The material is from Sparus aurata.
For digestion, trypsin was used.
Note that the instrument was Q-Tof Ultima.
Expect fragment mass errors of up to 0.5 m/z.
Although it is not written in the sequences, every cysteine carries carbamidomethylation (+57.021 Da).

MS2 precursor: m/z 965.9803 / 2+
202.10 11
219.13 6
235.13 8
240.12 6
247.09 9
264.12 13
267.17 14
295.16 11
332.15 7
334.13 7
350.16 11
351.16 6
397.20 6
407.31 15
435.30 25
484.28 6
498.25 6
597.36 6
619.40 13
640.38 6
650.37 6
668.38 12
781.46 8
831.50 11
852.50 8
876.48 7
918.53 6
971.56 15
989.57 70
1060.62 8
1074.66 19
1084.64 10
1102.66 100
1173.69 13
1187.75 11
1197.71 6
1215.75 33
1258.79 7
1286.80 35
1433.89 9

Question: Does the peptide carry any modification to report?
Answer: No modification to report.

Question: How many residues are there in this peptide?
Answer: The peptide is 18 residues long.

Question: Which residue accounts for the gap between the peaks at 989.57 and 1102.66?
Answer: Gap: 113.09 | Match: leucine or isoleucine (L/I) | Residue mass: 113.08

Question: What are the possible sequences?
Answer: LLAHPSPDTGLLAFFSNM (0.99)

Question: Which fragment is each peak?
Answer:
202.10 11 ?
219.13 6 ?
235.13 8 ?
240.12 6 ?
247.09 9 y2-NH3
264.12 13 y2
267.17 14 ?
295.16 11 ?
332.15 7 ?
334.13 7 y3-NH3
350.16 11 ?
351.16 6 y3
397.20 6 ?
407.31 15 a4
435.30 25 b4
484.28 6 ?
498.25 6 y4
597.36 6 ?
619.40 13 b6
640.38 6 ?
650.37 6 ?
668.38 12 ?
781.46 8 ?
831.50 11 b8
852.50 8 ?
876.48 7 ?
918.53 6 ?
971.56 15 b10-H2O
989.57 70 b10
1060.62 8 ?
1074.66 19 a11
1084.64 10 b11-H2O
1102.66 100 b11
1173.69 13 ?
1187.75 11 a12
1197.71 6 ?
1215.75 33 b12 or y11
1258.79 7 a13
1286.80 35 b13
1433.89 9 b14

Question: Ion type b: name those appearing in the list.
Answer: b4, b6, b8, b10, b11, b13 and b14.

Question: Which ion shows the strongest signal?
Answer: The signal at m/z 1102.66 is annotated b11: the first 11 residues (LLAHPSPDTGL), charge 1+.

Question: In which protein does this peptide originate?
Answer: Isochorismatase domain containing 2 (ISOC2, A0A671W7Y1), residues 180 to 197.